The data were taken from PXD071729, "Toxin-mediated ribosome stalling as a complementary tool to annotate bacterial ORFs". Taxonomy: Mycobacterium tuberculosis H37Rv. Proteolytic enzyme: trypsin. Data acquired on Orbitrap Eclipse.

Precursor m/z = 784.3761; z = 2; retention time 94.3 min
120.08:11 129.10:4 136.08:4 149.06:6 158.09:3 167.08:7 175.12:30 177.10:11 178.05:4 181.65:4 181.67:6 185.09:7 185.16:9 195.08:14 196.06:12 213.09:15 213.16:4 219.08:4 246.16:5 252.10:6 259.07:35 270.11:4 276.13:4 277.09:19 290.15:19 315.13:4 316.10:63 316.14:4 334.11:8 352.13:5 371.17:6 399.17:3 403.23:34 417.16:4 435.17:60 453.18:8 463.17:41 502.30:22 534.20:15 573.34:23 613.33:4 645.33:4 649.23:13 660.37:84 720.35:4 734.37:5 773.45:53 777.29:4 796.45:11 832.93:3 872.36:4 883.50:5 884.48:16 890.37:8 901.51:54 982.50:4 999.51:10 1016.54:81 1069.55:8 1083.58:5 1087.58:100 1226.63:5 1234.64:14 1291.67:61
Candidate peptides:
  EM[Oxidation]GFADQLSAVIDR [very high, 99%]
PTMs: oxidation on M2
Formula: C66H106N18O24S
Theoretical neutral mass: 1566.7348 Da
Precursor mass error: +1.8 ppm
Protein: Protein Rv3753c (Rv3753c, O69720)
Species: Mycobacterium tuberculosis
Residues whose order the peaks leave open: E1-M2
Marked peaks:
  120.08 F immonium
  158.09 y_1-NH3
  175.12 y_1
  185.16 internal VI-CO
  213.09 b_2-CH4SO
  213.16 internal VI
  259.07 b_2-H2O
  270.11 b_3-CH4SO
  276.13 internal GFA
  277.09 b_2
  290.15 y_2
  315.13 internal ADQ
  316.10 b_3-H2O
  334.11 b_3
  352.13 internal M[Oxidation]GF
  403.23 y_3
  463.17 b_4-H2O
  502.30 y_4
  534.20 b_5-H2O
  573.34 y_5
  649.23 b_6-H2O
  660.37 y_6
  773.45 y_7
  777.29 b_7-H2O
  883.50 y_8-H2O
  884.48 y_8-NH3
  890.37 b_8-H2O
  901.51 y_8
  999.51 y_9-NH3
  1016.54 y_9
  1087.58 y_10
  1234.64 y_11
  1291.67 y_12